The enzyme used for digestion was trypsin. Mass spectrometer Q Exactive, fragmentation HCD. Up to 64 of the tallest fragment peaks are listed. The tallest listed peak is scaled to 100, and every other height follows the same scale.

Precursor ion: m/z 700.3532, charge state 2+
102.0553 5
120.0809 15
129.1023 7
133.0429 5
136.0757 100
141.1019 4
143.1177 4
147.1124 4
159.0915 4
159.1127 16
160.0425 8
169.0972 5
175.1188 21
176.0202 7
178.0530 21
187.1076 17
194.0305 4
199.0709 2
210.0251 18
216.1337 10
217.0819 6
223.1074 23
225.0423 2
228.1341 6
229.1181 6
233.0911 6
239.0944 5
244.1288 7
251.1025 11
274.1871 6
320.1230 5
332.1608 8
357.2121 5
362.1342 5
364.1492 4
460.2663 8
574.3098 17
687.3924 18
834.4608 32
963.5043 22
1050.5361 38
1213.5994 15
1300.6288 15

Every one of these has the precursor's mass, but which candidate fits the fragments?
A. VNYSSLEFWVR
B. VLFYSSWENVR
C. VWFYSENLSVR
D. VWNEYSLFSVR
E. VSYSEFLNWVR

Best fit: E
Count of matched b and y ions: 4 for A, 3 for B, 3 for C, 3 for D and 11 for E.

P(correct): 0.99
Marked peaks:
* 175.1188 = y1
* 274.1871 = y2
* 460.2663 = y3
* 574.3098 = y4
* 687.3924 = y5
* 834.4608 = y6
* 963.5043 = y7
* 1050.5361 = y8
* 1213.5994 = y9
* 1300.6288 = y10
* 187.1076 = b2
* 169.0972 = b2-18
* 332.1608 = b3-18
* 159.1127 = a2
* 199.0709 = internal-SE-18
* 217.0819 = internal-SE
* 223.1074 = internal-SY-28
* 228.1341 = internal-LN
* 233.0911 = internal-SY-18
* 251.1025 = internal-SY
* 364.1492 = internal-SEF
* 102.0553 = Imm-E
* 120.0809 = Imm-F
* 136.0757 = Imm-Y
* 159.0915 = Imm-W